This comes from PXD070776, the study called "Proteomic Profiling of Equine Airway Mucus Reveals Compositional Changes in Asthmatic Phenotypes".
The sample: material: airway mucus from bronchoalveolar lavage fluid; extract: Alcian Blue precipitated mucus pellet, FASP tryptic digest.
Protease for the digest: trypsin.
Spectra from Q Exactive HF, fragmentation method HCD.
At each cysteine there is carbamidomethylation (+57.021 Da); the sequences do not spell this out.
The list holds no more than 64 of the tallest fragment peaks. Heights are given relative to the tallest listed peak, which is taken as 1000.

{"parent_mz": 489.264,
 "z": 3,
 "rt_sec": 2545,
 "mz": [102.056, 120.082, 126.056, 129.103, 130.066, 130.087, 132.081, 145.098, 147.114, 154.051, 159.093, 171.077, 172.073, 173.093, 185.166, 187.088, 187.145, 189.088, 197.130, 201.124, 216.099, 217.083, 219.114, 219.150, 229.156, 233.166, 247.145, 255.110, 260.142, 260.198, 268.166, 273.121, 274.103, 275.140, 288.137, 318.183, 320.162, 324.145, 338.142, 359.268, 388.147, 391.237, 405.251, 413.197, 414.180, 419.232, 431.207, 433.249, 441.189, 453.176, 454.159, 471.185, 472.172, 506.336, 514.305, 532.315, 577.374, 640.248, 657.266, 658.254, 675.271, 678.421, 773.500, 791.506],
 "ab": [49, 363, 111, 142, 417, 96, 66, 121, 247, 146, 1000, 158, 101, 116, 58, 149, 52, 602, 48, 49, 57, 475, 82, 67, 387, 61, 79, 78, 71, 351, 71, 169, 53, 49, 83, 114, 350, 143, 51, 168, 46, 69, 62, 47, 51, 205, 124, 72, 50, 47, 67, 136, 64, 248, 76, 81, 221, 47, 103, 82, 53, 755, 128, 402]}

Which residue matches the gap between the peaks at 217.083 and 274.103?
Observed difference: 57.020. Matching residue: glycine (G). Residue mass: 57.021.

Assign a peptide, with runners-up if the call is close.
SEGNTWLTAFVLK 99%

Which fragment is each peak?
102.06 is Imm-E, 120.08 is Imm-F, 129.10 is y1-H2O, 130.09 is y1-NH3, 145.10 is int(TA-CO), 147.11 is y1, 159.09 is Imm-W, 172.07 is int(GN), 173.09 is int(TA), 189.09 is a2, 216.10 is int(NT), 217.08 is b2, 219.11 is int(AF), 219.15 is int(FV-CO), 247.15 is int(FV), 255.11 is int(GNT-H2O), 260.14 is int(TW-CO), 260.20 is y2, 273.12 is int(GNT), 274.10 is b3, 288.14 is int(TW), 318.18 is int(AFV), 320.16 is int(TAF), 359.27 is y3, 388.15 is b4, 419.23 is int(TAFV), 433.25 is int(LTAF), 471.19 is b5-H2O, 472.17 is b5-NH3, 506.34 is y4, 577.37 is y5, 657.27 is b6-H2O, 658.25 is b6-NH3, 675.27 is b6, 678.42 is y6, 773.50 is y7-H2O, 791.51 is y7

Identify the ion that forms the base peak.
m/z 159.093 is due to Imm-W, that is, the immonium ion of tryptophan.

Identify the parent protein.
Alpha-2-macroglobulin (A2M, Q7SIH1, Bos taurus), residues 1072 to 1084 (other genes whose proteins hold it: 1).

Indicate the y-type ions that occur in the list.
y1, y2, y3, y4, y5, y6 and y7.

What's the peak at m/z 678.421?
m/z 678.421, ion y6, the last 6 residues (TAFVLK), charge 1+.